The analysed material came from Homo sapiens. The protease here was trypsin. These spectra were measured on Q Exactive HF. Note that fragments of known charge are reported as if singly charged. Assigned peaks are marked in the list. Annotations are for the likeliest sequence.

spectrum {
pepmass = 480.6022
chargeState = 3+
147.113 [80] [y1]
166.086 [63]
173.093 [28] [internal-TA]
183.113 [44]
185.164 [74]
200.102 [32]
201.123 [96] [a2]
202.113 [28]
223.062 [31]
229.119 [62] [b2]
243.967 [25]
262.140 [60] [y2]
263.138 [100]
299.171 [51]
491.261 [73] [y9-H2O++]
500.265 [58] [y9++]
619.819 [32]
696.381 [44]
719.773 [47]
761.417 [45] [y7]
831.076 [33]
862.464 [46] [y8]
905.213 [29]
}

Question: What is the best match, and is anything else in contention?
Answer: LDLVHTAALMLDK (99%)

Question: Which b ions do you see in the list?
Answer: b2.